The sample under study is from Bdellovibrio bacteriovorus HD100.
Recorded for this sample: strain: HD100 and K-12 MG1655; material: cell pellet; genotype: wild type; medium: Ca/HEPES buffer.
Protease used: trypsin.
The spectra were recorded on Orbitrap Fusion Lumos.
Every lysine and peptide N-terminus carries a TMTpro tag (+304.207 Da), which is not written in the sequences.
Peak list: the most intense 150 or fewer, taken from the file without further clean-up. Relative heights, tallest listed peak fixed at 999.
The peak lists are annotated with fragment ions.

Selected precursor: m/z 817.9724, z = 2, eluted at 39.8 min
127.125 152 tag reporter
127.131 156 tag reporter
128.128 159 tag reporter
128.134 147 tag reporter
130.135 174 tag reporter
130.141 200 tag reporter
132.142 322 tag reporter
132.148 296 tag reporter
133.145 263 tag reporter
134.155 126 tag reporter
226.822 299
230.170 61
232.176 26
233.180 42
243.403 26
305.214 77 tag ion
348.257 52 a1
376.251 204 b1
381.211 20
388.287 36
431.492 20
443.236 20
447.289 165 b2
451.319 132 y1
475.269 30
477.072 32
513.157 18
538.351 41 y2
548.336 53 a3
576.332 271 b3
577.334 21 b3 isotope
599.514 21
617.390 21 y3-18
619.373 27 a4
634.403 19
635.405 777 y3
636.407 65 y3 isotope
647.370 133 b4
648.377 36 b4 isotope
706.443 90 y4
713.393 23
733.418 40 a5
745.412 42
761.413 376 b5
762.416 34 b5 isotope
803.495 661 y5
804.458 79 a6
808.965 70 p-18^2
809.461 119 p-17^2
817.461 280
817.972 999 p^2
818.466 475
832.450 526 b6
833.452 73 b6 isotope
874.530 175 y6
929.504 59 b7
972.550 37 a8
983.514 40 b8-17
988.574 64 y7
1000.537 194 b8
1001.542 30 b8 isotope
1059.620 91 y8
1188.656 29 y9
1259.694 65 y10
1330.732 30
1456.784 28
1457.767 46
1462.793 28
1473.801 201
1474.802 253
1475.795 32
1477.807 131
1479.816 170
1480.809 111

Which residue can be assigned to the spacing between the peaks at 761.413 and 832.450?
With a residue mass of 71.037, alanine (A) matches the gap of 71.037.

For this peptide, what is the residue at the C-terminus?
The residue is lysine (K).

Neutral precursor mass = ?
1633.930 Da, which is the difference m/z − 1.00728 multiplied by 2.

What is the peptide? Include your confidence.
AAEANAPAPSK
Confidence: 99%
Close rivals: none

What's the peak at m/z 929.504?
m/z 929.504 represents b7, namely the first 7 residues (AAEANAP), charge 1+.

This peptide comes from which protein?
Uncharacterized protein (Bd0147, Q6MRE0), residues 278 to 288.